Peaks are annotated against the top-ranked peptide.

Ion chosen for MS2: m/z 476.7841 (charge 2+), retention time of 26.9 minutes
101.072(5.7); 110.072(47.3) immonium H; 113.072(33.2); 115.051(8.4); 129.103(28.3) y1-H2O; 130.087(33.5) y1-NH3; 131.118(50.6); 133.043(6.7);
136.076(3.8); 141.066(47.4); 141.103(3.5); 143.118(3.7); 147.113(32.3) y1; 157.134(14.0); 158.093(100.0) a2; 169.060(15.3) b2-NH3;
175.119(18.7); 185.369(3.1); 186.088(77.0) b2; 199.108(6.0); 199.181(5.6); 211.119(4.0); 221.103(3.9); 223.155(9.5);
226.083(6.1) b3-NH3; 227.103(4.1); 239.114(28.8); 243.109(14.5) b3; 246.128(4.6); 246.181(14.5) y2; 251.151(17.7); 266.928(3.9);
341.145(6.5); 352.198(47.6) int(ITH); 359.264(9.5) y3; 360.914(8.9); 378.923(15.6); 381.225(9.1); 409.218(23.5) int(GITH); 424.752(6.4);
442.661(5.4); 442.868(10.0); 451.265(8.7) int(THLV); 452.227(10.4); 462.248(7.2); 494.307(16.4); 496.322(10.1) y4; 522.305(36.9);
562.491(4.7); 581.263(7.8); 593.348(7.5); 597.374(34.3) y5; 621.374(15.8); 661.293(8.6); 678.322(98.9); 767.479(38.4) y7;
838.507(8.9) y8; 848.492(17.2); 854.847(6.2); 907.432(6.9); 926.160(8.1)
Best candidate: NAGITHLVK
Confidence: 99%
Modifications: none
Theoretical neutral mass: 951.5502 Da
Precursor mass error: +3.7 ppm
Intensity explained: 48%
Bond coverage: 8 of 8
Termini: one end was not made by the enzyme
Residues whose order the peaks leave open: none

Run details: Experimental condition: material: cell pellet. Digestion enzyme: trypsin. Source instrument: Q Exactive.